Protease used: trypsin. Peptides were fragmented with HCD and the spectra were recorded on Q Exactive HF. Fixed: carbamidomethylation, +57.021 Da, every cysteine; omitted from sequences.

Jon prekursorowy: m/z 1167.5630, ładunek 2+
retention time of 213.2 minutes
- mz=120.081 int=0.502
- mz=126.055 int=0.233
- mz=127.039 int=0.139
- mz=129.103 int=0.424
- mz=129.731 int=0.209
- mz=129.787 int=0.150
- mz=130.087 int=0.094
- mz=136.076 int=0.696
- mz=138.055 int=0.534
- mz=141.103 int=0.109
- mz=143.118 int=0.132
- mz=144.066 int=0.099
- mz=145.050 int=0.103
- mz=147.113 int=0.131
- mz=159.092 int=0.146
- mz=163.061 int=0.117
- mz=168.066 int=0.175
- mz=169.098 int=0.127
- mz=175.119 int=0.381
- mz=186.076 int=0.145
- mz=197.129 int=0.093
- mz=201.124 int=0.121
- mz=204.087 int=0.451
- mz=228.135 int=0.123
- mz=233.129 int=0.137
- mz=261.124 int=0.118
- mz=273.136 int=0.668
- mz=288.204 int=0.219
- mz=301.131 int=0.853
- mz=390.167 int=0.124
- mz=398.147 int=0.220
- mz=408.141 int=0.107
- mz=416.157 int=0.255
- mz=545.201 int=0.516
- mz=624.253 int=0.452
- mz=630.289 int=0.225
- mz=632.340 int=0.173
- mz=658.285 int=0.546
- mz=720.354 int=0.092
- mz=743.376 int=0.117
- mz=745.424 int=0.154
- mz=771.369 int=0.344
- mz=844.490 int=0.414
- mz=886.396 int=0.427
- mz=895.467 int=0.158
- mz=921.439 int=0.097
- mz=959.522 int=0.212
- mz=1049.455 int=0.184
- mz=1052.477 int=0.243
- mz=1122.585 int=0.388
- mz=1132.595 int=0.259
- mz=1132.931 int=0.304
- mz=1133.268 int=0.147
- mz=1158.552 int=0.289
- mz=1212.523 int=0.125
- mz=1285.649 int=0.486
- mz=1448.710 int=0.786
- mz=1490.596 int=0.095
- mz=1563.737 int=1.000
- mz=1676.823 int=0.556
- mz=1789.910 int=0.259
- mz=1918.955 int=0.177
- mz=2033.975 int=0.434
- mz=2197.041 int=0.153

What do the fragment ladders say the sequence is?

The precursor ion at m/z 1167.5630 carries charge 2+, so its neutral mass is 2333.111 Da.

Reading the y ions from the C-terminus, with water plus a proton (19.018) as the start:
y1 175.119: +156.101 = R
y2 288.204: +113.085 = L/I
y 632.340: +344.136 = a gap (residues unknown)
y 745.424: +113.084 = L/I
y 844.490: +99.066 = V
y 959.522: +115.032 = D
y 1122.585: +163.063 = Y
y 1285.649: +163.064 = Y
y 1448.710: +163.061 = Y
y 1563.737: +115.027 = D
y 1676.823: +113.086 = L/I
y 1789.910: +113.087 = L/I
y 1918.955: +129.045 = E
y 2033.975: +115.020 = D
y 2197.041: +163.066 = Y
Step from the last y ion to MH+: 137.08 = H

b ions in order from the N-terminus, measured from a proton (1.007):
b2 301.131: +300.124 = a gap (could be H + Y, or N + W, in either order)
b3 416.157: +115.026 = D
b4 545.201: +129.044 = E
b5 658.285: +113.084 = L/I
b6 771.369: +113.084 = L/I
b7 886.396: +115.027 = D
b8 1049.455: +163.059 = Y
b9 1212.523: +163.068 = Y

These steps get as far as HYDELLDYYYDVL<gap 344.136>LR, leaving the gaps open. L = Leu or Ile.

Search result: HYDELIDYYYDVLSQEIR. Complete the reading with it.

Gap 344.136 -> SQE (344.133)
The peptide's calculated mass is 2333.085 Da.

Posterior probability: 99%
Labelled peaks:
y1: 175.119
y2: 288.204
y5: 632.340
y6: 745.424
y7: 844.490
y8: 959.522
y9: 1122.585
y10: 1285.649
y11: 1448.710
y12: 1563.737
y13: 1676.823
y14: 1789.910
y15: 1918.955
y16: 2033.975
y17: 2197.041
b2: 301.131
b3: 416.157
b4: 545.201
b5: 658.285
b6: 771.369
b7: 886.396
b8: 1049.455
b9: 1212.523
b3-H2O: 398.147
a2: 273.136
a5: 630.289
a6: 743.376
prec-H2O^2+: 1158.552
internal LS: 201.124
internal YDE: 408.141
Imm-Y: 136.076